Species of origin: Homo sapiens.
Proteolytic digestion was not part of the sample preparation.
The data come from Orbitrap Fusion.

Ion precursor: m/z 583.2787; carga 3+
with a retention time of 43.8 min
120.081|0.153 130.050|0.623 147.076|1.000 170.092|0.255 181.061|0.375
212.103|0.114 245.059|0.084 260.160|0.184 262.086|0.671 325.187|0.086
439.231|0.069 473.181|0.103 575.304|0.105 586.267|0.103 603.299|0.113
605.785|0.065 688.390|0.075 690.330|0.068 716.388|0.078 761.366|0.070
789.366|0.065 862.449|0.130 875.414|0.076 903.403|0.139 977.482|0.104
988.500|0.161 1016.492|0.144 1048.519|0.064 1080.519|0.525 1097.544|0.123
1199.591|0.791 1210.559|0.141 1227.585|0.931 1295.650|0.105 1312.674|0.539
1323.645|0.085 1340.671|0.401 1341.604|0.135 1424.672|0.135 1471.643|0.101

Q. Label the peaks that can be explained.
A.
147.076 → y(1)
260.160 → y(2)
862.449 → y(7)
977.482 → y(8)
1048.519 → y(9)
262.086 → b(2)
473.181 → b(4)
586.267 → b(5)
1341.604 → b(12)
130.050 → y(1)-17
245.059 → b(2)-17
1424.672 → b(13)-64
1471.643 → b(13)-17
325.187 → internal PNL
439.231 → internal PNLN
120.081 → Imm-F

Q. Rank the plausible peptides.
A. NM[Oxidation]PNLNADQRNGFIQ
Est. probability: 99%